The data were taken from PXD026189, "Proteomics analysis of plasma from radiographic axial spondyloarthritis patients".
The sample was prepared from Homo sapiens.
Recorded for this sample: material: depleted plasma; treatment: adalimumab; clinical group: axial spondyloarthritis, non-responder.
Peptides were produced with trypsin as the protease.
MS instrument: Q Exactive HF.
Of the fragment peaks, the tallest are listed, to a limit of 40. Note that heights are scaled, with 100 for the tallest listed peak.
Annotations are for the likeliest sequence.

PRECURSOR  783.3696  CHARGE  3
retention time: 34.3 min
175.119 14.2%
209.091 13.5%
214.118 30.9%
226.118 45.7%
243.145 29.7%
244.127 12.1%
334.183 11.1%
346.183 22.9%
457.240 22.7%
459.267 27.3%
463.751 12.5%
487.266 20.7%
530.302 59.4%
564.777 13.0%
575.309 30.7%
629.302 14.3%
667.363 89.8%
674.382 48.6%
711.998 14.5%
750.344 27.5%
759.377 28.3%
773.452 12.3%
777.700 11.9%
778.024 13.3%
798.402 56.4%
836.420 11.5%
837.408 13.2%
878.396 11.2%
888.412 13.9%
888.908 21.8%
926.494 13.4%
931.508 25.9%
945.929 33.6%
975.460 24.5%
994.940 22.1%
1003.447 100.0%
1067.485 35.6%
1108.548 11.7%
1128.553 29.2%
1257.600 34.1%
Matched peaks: y1 (175.119), y3 (346.183), y4 (459.267), y5 (530.302), y6 (667.363), y6++ (334.183), y7 (798.402), y8 (926.494), y8++ (463.751), y10 (1128.553), y10++ (564.777), y11 (1257.600), y11++ (629.302), y13++ (759.377), y15++ (888.412), y16++ (945.929), y17++ (1003.447), y18++ (1067.485), y18+++ (711.998), b2 (214.118), b4 (457.240), y17-NH3++ (994.940), internal NK (243.145), internal KD (244.127), y15++ isotope (888.908)
Potential peptides:
* VNKDDEEFIESN[Deamidated]KMHAINGR at M+1 (90%)
Modifications: deamidation on N12
Chemical formula: C98H155N29O36S
Calculated mass: 2346.0910 Da
Intensity explained: 70%
Source protein: Ceruloplasmin (CP, P00450)
Protein positions: 945-964
Taxon: Homo sapiens
Precursor neutral mass: 2347.087 Da (M+1 peak)
Order not shown by the fragments: V1-N2, F8-I9, S11-N12, N18-G19